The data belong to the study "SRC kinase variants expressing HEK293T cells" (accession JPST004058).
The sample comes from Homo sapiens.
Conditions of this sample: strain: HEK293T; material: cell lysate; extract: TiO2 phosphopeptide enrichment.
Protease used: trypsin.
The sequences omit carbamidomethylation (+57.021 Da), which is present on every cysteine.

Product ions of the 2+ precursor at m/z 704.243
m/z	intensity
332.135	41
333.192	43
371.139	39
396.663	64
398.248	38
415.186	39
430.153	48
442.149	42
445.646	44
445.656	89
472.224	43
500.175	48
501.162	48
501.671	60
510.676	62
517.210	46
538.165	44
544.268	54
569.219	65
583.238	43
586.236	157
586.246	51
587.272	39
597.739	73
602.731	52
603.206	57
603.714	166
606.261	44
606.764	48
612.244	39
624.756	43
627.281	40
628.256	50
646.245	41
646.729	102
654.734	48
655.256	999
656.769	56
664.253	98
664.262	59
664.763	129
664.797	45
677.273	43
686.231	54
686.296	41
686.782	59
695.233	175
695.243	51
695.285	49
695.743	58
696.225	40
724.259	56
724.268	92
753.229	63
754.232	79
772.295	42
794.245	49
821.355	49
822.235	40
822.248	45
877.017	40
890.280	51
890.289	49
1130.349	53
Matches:
1. DSWEHS[+79.9663]PY[+79.9663]AR, probability 99%
PTMs: phosphorylation on S6 and phosphorylation on Y8; Elemental formula: C55H76N16O24P2; Calculated mass: 1406.4694 Da; Matched intensity: 47%; Bonds covered: 5 of 9; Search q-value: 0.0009; Protein: RNA-binding protein 20 (RBM20, Q5T481); Protein positions: 674-683
Explained peaks: b3-H2O at 371.139, y6-H3PO4++ at 396.663, y6++ at 445.656, b4-H2O at 500.175, y7-H2O++ at 501.162, y4-NH3 at 569.219, y4 at 586.236, y9-H3PO4++ at 597.739, y8++ at 603.206, y9++ at 646.729, b5 at 655.256, p-H2O++ at 695.233, b6-H3PO4 at 724.268, y5 at 753.229, a6 at 794.245, b6 at 822.248, y6 at 890.289